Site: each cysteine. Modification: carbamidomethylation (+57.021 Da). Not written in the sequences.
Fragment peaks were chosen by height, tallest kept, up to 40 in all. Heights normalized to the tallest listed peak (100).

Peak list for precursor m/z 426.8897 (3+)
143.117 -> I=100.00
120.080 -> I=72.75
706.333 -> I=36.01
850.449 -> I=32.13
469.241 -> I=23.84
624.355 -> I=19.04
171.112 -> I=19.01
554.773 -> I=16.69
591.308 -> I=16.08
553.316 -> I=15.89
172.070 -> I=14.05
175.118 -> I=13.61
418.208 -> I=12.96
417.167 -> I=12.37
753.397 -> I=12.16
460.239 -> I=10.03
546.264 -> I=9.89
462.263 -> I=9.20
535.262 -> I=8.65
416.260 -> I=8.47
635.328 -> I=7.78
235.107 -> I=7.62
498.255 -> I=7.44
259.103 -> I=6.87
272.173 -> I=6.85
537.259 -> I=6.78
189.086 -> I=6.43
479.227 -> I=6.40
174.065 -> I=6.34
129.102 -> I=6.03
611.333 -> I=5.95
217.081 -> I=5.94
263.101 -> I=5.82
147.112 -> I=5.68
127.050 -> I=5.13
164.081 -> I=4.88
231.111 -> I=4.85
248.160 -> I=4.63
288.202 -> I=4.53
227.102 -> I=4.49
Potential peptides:
- GLGNSPEAHQIR: 99%
Modifications: none
Elemental formula: C53H87N19O18
Monoisotopic mass: 1277.6476 Da
Matched intensity: 53%
From protein: Vinculin (deb-1, P19826)
Position in protein: 538-549
Taxon: Caenorhabditis elegans
Neutral mass: 1277.647 Da
Residues the ladder does not order: G1-L2, G3-N4
Marked peaks:
ion	m/z
a2	143.117
b2	171.112
GN internal	172.070
y1	175.118
PE internal	227.102
GNS internal	259.103
y2	288.202
y3	416.260
y8-H2O 2+	460.239
y8 2+	469.241
y10-NH3 2+	546.264
y4	553.316
y10 2+	554.773
y5	624.355
y6	753.397
y7	850.449

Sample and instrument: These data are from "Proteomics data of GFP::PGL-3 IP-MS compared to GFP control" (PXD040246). The origin of the sample is Caenorhabditis elegans. Experimental condition: material: embryos; treatment: heat stress (26 °C); extract: GFP-Trap immunoprecipitation. The digest was prepared with trypsin. Setup: Orbitrap Exploris 480, HCD.